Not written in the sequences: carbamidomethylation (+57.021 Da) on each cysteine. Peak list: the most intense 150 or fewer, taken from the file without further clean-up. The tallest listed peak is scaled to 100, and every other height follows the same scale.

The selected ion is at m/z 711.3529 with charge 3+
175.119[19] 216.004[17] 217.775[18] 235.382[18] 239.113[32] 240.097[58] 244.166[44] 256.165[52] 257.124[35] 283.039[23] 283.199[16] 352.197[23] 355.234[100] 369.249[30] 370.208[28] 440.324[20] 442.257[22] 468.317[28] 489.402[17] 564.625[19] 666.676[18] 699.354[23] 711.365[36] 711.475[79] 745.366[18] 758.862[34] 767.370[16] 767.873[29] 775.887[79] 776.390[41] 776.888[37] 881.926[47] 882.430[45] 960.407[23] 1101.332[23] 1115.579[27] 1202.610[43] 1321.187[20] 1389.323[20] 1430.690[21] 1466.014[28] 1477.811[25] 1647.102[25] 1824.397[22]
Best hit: QQIPDPNHSQTLNQEVQR - 0.90
Modifications: none; Precursor mass error: -1.8 ppm; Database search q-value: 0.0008; Protein match: Cingulin (cgn, A0A671X587); Location: 607-624; Taxon: Sparus aurata
Fragment assignments: 175.119 is y1 | 239.113 is b2-H2O | 240.097 is b2-NH3 | 257.124 is b2 | 352.197 is b3-H2O | 370.208 is b3 | 767.370 is y13-NH3²⁺ | 767.873 is y13-NH3²⁺+i | 775.887 is y13²⁺ | 776.390 is y13²⁺+i | 776.888 is y13²⁺+2i | 881.926 is y15²⁺ | 882.430 is y15²⁺+i | 1115.579 is y9 | 1202.610 is y10

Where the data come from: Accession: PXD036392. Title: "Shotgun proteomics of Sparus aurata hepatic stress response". The biological material was derived from Sparus aurata. The sample: material: liver; trial: overcrowding; time: 54 days. The protease here was trypsin. MS instrument: Q Exactive.